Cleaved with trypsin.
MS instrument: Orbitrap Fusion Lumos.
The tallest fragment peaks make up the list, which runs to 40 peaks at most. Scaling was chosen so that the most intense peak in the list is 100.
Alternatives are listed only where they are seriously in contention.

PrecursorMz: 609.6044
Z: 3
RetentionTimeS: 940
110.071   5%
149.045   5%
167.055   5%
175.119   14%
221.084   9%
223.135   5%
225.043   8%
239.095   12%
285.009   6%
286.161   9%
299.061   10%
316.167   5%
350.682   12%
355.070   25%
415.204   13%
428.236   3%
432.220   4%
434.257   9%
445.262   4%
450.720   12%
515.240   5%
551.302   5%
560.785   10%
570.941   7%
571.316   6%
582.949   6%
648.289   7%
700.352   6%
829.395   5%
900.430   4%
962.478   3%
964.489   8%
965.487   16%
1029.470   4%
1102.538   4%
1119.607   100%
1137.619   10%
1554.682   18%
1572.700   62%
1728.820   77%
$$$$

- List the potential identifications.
  [TMTpro]-EHEEAES[Phospho]GEGGRR
Confidence in the match: firm, 99%

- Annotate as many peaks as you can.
  110.071 Imm-H, 175.119 y1, 223.135 y4^2, 286.161 b2^2, 316.167 y6^2, 350.682 b3^2, 415.204 b4^2, 428.236 y4-NH3, 434.257 b1, 445.262 y4, 450.720 b5^2, 515.240 b6^2, 571.316 b2, 648.289 y12-H3PO4^2, 700.352 b3, 829.395 b4, 900.430 b5, 1029.470 b6

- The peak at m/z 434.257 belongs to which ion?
  The signal at m/z 434.257 is annotated b1: the first residue (E), charge 1+.

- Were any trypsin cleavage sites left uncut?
  No cut occurred after R12, so the count is 1.